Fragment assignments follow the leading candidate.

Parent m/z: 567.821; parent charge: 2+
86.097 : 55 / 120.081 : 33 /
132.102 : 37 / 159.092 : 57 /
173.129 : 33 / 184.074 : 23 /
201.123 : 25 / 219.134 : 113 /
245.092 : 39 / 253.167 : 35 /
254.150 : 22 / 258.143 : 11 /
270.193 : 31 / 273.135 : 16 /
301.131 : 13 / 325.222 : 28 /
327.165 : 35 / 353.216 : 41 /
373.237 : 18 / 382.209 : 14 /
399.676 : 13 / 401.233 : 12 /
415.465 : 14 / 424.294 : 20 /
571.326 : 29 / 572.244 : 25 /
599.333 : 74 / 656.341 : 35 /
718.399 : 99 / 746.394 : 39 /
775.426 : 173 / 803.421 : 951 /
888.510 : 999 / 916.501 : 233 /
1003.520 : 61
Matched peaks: 86.097 is Imm-L/I, 120.081 is Imm-F, 132.102 is y1, 201.123 is y2-H2O, 219.134 is y2, 253.167 is b2-NH3, 258.143 is internal GLS, 270.193 is b2, 373.237 is a3, 401.233 is b3, 599.333 is b5, 746.394 is b6, 775.426 is a7, 803.421 is b7, 888.510 is a8, 916.501 is b8
Top candidate: LRMPTFGLSL
P(correct): 0.99
Could also be: none
Modifications: none
Theoretical neutral mass: 1133.6267 Da
Bond coverage: 7 of 9
From protein: Periaxin (Prx, O55103)
Position in protein: 391-400
Measured neutral mass: 1133.627 Da

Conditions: This one is from Mus musculus. Dentaries cleaned, crushed, HCl-demineralised; pellet resuspended in ammonium bicarbonate/DTT/urea, trypsin digested; nano-LC C18 120 min gradient on Q Exactive, DDA top-10, label-free spectral counting. The sample: strain: CBB6F1; material: mandible (dentary); genotype: wild type; treatment: post-mortem at 21 °C; time: 24 h post-mortem. enzyme=trypsin. The instrument was Q Exactive.